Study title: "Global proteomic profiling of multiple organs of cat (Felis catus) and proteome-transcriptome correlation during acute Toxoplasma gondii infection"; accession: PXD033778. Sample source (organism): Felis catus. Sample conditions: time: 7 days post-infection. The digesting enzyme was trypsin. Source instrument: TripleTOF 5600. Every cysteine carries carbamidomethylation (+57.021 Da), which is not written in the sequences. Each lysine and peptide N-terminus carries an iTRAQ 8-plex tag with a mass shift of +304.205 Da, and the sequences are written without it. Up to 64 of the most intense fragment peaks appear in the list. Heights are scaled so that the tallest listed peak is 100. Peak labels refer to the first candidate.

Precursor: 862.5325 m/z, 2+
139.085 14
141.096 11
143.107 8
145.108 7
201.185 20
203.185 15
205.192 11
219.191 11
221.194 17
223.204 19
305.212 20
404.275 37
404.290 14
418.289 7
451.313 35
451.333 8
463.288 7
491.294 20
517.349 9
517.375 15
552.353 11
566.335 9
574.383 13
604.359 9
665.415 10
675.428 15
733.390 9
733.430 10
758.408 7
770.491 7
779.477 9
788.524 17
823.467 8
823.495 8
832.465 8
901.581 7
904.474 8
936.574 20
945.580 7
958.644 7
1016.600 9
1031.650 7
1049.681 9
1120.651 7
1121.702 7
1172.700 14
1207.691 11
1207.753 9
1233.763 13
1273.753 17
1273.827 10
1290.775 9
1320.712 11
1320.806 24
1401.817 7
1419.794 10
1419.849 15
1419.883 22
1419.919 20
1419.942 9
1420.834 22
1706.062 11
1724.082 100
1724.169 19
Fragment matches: 451.313 is y1; 566.335 is y2; 665.415 is y3; 823.495 is y5; 936.574 is y6; 1207.691 is y9; 604.359 is y9^2+; 1320.806 is y10; 404.275 is b1; 517.375 is b2; 574.383 is b3; 675.428 is b4; 788.524 is b5; 901.581 is b6; 1273.753 is b10; 1031.650 is y7-H2O; 770.491 is b5-H2O; 305.212 is tag ion
Call: VIGTLLGTVDK
Posterior probability: 0.99
Theoretical neutral mass: 1723.0705 Da; Precursor mass error: -11.6 ppm; Explained intensity: 31%; Backbone bonds with an ion: 9 of 10; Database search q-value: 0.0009; Protein match: Eukaryotic translation initiation factor 3 subunit F (EIF3F, A0ABI7ZN40); Position in protein: 128-138; Observed mass: 1723.050 Da